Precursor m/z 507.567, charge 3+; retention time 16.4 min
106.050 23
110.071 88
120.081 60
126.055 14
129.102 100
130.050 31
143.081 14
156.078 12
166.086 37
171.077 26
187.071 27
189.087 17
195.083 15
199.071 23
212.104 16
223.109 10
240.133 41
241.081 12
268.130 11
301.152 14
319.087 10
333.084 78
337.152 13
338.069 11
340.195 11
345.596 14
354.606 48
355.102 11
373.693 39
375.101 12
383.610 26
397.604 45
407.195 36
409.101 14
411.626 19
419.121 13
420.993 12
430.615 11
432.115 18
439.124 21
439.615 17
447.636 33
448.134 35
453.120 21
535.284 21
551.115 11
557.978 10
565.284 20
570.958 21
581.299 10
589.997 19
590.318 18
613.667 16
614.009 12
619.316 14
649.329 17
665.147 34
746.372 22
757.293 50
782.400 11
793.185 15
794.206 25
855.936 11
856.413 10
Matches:
- ESEEKGDPNKPSGF - fairly high, 90%
Mods: none; Monoisotopic mass: 1519.6791 Da; Matched intensity: 24%; Cleavages seen: 6 of 13; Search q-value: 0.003; Protein match: PDZ and LIM domain protein 1 (PDLIM1, O00151); Residues: 224-237; Organism: Homo sapiens; Measured neutral mass: 1519.679 Da; Residues whose order the peaks leave open: E1-D7, P11-S12
What each peak is:
120.081	immonium F
757.293	b7-H2O
373.693	y7^2+
166.086	y1
407.195	y4
199.071	b2-H2O
746.372	y7
535.284	y5
189.087	a2
649.329	y6
301.152	int. KGD
340.195	int. PNK
581.299	int. PNKPSG
223.109	y2

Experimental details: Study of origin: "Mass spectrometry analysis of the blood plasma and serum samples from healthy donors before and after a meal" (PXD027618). Derived from Homo sapiens. Healthy donors gave serum before a meal and 3, 5, 7 and 9 h after a meal to follow how microbiota-derived (non-human) peptides in the bloodstream change over time after food intake. Serum peptidomes were searched against a combined human and human-microbiota protein database. Recorded for this sample: material: blood serum; clinical group: healthy; extract: endogenous peptides (below 10 kDa ultrafiltrate, C18 desalted). No enzymatic digestion preceded the measurement of these peptides. The instrument in this experiment was Q Exactive HF.